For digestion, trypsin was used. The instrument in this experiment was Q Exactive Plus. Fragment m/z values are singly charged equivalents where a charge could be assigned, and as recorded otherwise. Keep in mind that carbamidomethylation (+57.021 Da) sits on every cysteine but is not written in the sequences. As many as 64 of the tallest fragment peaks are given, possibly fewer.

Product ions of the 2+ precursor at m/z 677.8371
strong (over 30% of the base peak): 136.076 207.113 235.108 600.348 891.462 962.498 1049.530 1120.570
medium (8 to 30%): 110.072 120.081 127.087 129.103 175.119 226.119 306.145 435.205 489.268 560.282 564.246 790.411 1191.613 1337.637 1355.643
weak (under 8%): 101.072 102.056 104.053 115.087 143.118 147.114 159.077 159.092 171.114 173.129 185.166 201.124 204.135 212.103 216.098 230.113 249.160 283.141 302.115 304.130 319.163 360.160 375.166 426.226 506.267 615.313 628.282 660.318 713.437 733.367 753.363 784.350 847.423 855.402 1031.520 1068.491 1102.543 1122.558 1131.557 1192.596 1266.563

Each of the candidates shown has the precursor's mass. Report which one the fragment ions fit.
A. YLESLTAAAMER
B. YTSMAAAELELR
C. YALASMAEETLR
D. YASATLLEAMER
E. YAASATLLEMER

Candidate E. Matched fragment ions of the b and y series: 3 for A, 2 for B, 5 for C, 6 for D and 11 for E.

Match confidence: 99%
Marked peaks: 102.056: Imm-E, 104.053: Imm-M, 136.076: Imm-Y, 159.077: int(AS), 175.119: y1, 207.113: a2, 212.103: int(AAS-H2O), 230.113: int(AAS), 235.108: b2, 306.145: b3, 375.166: b4-H2O, 435.205: y3, 564.246: y4, 790.411: y6, 891.462: y7, 962.498: y8, 1031.520: y9-H2O, 1049.530: y9, 1120.570: y10, 1191.613: y11